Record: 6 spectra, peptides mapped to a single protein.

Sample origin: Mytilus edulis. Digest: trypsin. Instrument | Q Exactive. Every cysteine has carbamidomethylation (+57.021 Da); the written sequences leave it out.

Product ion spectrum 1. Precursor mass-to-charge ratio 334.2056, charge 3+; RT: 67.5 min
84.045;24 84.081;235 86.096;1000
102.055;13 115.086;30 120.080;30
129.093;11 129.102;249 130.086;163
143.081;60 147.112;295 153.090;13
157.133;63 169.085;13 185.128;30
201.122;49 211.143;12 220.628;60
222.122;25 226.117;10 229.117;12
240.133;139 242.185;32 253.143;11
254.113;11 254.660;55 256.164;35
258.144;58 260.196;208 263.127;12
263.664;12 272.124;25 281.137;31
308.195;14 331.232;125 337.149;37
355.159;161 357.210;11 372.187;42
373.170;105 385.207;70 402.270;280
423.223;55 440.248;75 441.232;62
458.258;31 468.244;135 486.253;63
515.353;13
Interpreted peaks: {"147.112": "y_1", "260.196": "y_2", "331.232": "y_3", "402.270": "y_4", "515.353": "y_5", "258.144": "b_2", "373.170": "b_3", "486.253": "b_4", "129.102": "y_1-H2O", "130.086": "y_1-NH3", "242.185": "y_2-H2O", "240.133": "b_2-H2O", "355.159": "b_3-H2O", "468.244": "b_4-H2O", "102.055": "a_1", "458.258": "a_4", "115.086": "int. AA-CO", "143.081": "int. AA", "157.133": "int. LA-CO", "185.128": "int. LA", "201.122": "int. DI-CO", "229.117": "int. DI", "256.164": "int. LAA", "357.210": "int. KDI", "84.045": "imm E-H2O", "84.081": "imm K-NH3", "86.096": "imm L/I"}
Best candidate: EKDILAALK
Confidence: very high
Also possible: none in contention

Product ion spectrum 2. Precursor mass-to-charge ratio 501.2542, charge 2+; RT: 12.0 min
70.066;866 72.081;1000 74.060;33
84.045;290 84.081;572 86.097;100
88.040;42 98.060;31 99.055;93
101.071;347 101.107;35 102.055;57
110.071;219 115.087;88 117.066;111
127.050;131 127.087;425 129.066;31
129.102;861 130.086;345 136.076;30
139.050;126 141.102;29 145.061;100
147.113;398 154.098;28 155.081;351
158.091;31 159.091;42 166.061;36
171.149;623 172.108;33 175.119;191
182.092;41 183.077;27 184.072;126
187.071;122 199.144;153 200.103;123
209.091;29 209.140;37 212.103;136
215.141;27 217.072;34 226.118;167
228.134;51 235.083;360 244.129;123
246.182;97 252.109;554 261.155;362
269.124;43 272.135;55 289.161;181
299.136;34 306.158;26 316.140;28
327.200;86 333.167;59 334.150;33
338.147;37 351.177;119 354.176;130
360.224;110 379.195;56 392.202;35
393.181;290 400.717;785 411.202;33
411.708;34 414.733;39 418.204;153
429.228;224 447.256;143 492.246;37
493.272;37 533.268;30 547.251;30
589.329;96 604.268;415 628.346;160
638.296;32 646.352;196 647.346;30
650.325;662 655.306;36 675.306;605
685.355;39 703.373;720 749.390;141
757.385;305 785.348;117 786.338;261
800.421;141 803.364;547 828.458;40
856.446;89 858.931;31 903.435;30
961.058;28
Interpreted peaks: {"175.119": "y_1", "289.161": "y_2", "418.204": "y_3", "547.251": "y_4", "604.268": "y_5", "675.306": "y_6", "803.364": "y_7", "199.144": "b_2", "327.200": "b_3", "158.091": "y_1-NH3", "272.135": "y_2-NH3", "785.348": "y_7-H2O", "786.338": "y_7-NH3", "393.181": "y_7-H2O^2+", "171.149": "a_2", "492.246": "precursor-H2O^2+", "72.081": "imm V", "84.045": "imm E-H2O", "101.071": "imm Q", "102.055": "imm E"}
Best candidate: VVQAGEENR
Confidence: very high
Also possible: none in contention

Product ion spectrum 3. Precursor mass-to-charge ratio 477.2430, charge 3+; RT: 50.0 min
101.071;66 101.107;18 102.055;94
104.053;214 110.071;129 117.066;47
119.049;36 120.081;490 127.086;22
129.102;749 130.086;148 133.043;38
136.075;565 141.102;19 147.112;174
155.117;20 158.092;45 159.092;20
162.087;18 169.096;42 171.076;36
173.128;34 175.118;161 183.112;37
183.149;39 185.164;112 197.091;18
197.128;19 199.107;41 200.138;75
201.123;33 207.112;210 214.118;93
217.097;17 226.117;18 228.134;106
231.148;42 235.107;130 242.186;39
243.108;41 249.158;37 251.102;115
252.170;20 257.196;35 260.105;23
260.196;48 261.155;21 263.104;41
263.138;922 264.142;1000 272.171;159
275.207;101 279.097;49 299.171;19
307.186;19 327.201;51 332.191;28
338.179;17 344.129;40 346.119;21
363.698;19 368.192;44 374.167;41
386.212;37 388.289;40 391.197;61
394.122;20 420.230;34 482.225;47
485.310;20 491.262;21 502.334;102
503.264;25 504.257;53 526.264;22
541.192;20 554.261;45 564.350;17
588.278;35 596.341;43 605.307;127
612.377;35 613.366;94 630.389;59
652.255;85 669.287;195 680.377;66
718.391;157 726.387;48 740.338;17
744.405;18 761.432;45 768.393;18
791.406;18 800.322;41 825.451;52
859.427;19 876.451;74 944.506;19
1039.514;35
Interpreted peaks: {"147.112": "y_1", "275.207": "y_2", "388.289": "y_3", "502.334": "y_4", "630.389": "y_5", "761.432": "y_6", "876.451": "y_7", "1039.514": "y_8", "391.197": "b_3", "554.261": "b_4", "669.287": "b_5", "800.322": "b_6", "129.102": "y_1-H2O", "130.086": "y_1-NH3", "257.196": "y_2-H2O", "485.310": "y_4-NH3", "613.366": "y_5-NH3", "307.186": "y_5-NH3^2+", "744.405": "y_6-NH3", "859.427": "y_7-NH3", "374.167": "b_3-NH3", "652.255": "b_5-NH3", "101.107": "a_1", "526.264": "a_4", "394.122": "int. DYD", "541.192": "int. FDYD", "101.071": "imm Q", "104.053": "imm M", "120.081": "imm F", "136.075": "imm Y"}
Best candidate: KFDYDMQNLKK
Confidence: very high
Also possible: none in contention

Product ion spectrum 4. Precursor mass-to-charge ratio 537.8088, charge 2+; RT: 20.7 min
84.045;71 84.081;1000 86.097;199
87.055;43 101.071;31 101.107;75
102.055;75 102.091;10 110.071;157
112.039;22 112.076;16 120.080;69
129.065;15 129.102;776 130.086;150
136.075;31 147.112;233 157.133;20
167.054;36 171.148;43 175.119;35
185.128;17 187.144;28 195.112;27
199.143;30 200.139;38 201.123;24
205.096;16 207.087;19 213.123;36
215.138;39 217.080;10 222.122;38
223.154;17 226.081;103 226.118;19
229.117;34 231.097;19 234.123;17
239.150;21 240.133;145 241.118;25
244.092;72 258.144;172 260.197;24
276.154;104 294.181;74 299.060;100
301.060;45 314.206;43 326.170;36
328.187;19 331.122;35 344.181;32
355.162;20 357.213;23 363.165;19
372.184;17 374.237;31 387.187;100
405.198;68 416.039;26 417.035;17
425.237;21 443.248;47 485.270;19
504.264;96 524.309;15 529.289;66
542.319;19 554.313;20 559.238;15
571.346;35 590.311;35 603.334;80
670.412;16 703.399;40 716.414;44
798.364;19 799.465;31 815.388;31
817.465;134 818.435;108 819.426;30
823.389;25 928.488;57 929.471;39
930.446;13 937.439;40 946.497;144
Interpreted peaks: {"147.112": "y_1", "276.154": "y_2", "405.198": "y_3", "504.264": "y_4", "603.334": "y_5", "716.414": "y_6", "817.465": "y_7", "946.497": "y_8", "258.144": "b_2", "571.346": "b_5", "670.412": "b_6", "799.465": "b_7", "928.488": "b_8", "129.102": "y_1-H2O", "130.086": "y_1-NH3", "387.187": "y_3-H2O", "929.471": "y_8-NH3", "240.133": "b_2-H2O", "241.118": "b_2-NH3", "554.313": "b_5-NH3", "101.107": "a_1", "529.289": "precursor-NH3^2+", "314.206": "int. TIV", "326.170": "int. ETI-H2O", "328.187": "int. VVE", "344.181": "int. ETI", "443.248": "int. ETIV", "84.045": "imm E-H2O", "84.081": "imm K-NH3", "86.097": "imm L/I", "102.055": "imm E"}
Best candidate: KETIVVEEK
Confidence: high
Also possible: none in contention

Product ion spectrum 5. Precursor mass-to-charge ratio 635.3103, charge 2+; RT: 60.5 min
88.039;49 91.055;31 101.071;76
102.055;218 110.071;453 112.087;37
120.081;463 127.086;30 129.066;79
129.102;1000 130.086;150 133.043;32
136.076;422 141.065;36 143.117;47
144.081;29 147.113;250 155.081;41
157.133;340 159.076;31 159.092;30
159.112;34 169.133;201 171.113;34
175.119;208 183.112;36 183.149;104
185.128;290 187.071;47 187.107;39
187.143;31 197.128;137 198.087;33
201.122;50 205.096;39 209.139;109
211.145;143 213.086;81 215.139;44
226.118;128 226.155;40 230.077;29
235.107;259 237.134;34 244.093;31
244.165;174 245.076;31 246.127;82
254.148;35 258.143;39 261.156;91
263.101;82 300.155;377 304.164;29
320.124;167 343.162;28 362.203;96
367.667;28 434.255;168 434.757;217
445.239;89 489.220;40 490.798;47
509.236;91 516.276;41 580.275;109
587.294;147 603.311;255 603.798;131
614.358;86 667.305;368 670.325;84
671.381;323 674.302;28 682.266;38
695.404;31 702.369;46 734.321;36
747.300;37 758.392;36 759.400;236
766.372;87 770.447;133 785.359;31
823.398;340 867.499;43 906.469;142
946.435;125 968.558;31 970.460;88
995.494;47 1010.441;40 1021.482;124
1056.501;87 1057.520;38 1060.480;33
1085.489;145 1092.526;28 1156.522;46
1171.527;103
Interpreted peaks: {"147.113": "y_1", "362.203": "y_3", "509.236": "y_4", "580.275": "y_5", "667.305": "y_6", "766.372": "y_7", "823.398": "y_8", "970.460": "y_9", "1085.489": "y_10", "1156.522": "y_11", "185.128": "b_2", "300.155": "b_3", "603.311": "b_6", "129.102": "y_1-H2O", "130.086": "y_1-NH3", "445.239": "y_4-CH4SO", "516.276": "y_5-CH4SO", "759.400": "y_8-CH4SO", "906.469": "y_9-CH4SO", "1092.526": "y_11-CH4SO", "157.133": "a_2", "258.143": "int. VSA", "304.164": "int. FGV", "320.124": "int. DFG", "88.039": "imm D", "120.081": "imm F"}
Best candidate: LADFGVSAM[Oxidation]NTK
Confidence: very high
Also possible: none in contention

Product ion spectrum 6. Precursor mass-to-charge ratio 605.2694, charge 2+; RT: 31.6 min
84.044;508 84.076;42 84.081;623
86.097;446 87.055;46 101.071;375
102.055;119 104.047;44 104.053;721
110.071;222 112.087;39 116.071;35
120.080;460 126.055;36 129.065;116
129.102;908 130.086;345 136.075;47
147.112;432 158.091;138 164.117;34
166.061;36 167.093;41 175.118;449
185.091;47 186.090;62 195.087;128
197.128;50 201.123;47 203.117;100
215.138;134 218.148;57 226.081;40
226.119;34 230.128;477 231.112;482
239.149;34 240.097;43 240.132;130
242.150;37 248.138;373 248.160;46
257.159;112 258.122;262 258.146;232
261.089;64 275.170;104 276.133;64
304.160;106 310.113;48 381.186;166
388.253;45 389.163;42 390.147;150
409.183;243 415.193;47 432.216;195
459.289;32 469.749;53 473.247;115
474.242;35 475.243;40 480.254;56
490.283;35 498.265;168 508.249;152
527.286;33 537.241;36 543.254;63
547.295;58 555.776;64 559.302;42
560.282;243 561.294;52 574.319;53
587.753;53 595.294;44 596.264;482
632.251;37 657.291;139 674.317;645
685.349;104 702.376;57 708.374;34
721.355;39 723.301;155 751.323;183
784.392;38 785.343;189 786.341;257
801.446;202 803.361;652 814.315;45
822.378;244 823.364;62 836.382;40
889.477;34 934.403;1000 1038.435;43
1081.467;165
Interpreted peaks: {"175.118": "y_1", "304.160": "y_2", "432.216": "y_3", "674.317": "y_5", "803.361": "y_6", "934.403": "y_7", "1081.467": "y_8", "276.133": "b_2", "158.091": "y_1-NH3", "415.193": "y_3-NH3", "543.254": "y_4-NH3", "657.291": "y_5-NH3", "785.343": "y_6-H2O", "786.341": "y_6-NH3", "258.122": "b_2-H2O", "389.163": "b_3-H2O", "390.147": "b_3-NH3", "632.251": "b_5-H2O", "101.071": "a_1", "248.138": "a_2", "596.264": "precursor-H2O^2+", "261.089": "int. ME", "84.044": "imm E-H2O", "87.055": "imm N", "102.055": "imm E", "104.053": "imm M", "112.087": "imm R-NH3", "120.080": "imm F"}
Best candidate: QFMENQQER
Confidence: very high
Also possible: none in contention

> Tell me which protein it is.
SLK (MEDL_49682, A0A8S3U181).